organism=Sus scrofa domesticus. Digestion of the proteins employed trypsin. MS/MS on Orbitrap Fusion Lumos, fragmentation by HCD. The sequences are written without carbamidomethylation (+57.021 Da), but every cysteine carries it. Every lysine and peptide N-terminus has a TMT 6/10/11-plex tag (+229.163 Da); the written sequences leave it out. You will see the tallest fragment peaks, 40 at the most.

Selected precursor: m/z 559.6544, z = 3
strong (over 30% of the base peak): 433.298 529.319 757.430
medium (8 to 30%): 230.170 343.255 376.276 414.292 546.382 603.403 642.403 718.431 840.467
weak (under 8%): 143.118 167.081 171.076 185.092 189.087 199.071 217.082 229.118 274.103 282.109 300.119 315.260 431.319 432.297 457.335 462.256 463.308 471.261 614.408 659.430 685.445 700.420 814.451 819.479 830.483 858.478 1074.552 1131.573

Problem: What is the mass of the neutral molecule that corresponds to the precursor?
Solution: 1675.941 Da, from (m/z − 1.00728) × 3.

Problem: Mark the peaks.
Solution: 189.087 is int DT-CO | 199.071 is int DT-H2O | 217.082 is int DT | 229.118 is int DL | 230.170 is whole tag | 274.103 is int TDG | 315.260 is a1 | 343.255 is b1 | 376.276 is y1 | 414.292 is b2 | 433.298 is y2 | 529.319 is b3 | 546.382 is y3 | 603.403 is y4 | 614.408 is a4 | 642.403 is b4 | 700.420 is y5-H2O | 718.431 is y5 | 757.430 is b5 | 819.479 is y6 | 830.483 is a6 | 840.467 is b6-H2O | 858.478 is b6 | 1074.552 is b8 | 1131.573 is b9

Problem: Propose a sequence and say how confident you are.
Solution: LADLDTTDGLGK (99%)

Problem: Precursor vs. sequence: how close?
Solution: Taking 559.6539 as the calculated m/z, the error equals +0.9 ppm.

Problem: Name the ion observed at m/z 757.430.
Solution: m/z 757.430 is identified as b5, representing the first 5 residues (LADLD), charge 1+.